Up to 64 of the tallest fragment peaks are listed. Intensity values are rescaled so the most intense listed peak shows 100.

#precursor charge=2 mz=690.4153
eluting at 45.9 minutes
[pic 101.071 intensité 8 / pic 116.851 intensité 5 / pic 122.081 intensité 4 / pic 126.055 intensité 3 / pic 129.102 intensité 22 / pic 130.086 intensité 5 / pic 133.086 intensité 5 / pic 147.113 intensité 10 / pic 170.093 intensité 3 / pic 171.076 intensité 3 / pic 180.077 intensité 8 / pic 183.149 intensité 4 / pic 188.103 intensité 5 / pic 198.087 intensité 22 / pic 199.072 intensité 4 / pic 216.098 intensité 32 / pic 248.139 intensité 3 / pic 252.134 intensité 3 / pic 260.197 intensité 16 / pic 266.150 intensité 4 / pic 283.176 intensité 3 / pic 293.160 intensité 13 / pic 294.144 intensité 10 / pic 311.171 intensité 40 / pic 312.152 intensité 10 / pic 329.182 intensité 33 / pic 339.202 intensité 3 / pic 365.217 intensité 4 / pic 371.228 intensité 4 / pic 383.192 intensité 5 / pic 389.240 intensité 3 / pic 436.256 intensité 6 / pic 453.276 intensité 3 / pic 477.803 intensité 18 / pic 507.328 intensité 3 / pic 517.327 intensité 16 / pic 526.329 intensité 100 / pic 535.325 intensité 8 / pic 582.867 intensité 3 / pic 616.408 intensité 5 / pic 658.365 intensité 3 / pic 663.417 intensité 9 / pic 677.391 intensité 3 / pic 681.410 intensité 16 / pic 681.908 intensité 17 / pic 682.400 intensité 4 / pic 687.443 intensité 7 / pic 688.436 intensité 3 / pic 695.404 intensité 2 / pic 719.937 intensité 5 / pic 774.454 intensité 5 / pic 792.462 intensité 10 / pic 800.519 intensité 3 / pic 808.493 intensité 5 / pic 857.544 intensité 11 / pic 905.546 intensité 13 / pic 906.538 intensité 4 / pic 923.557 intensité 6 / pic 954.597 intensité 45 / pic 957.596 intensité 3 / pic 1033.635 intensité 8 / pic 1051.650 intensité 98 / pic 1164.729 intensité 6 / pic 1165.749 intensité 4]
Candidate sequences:
#1 QSLPPGLAVKELK (near certain, 99%)
Modified residues: none
Error: -1.7 ppm
Matched intensity: 77%
Bond coverage: 10 of 12
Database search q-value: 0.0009
Source protein: Large ribosomal subunit protein eL38 (RPL38, P63173)
Position in protein: 58-70
Taxon: Homo sapiens
Fragment matches: 147.113 y1+, 260.197 y2+, 389.240 y3+, 616.408 y5+, 687.443 y6+, 800.519 y7+, 857.544 y8+, 954.597 y9+, 477.803 y9++, 1051.650 y10+, 526.329 y10++, 1164.729 y11+, 582.867 y11++, 216.098 b2+, 329.182 b3+, 129.102 y1-H2O+, 130.086 y1-NH3+, 371.228 y3-H2O+, 1033.635 y10-H2O+, 198.087 b2-H2O+, 199.072 b2-NH3+, 311.171 b3-H2O+, 312.152 b3-NH3+, 101.071 a1+, 188.103 a2+, 681.410 precursor-H2O++, 681.908 precursor-NH3++, 252.134 int PPG, 339.202 int PGLA, 365.217 int LPPG, 436.256 int PPGLA, 535.325 int PPGLAV

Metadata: Species of origin: Homo sapiens. Experimental condition: material: EBV-transformed B cell line, HLA-DQ peptidome. The peptides were analyzed without enzymatic digestion. Run on Q Exactive, fragmented with HCD.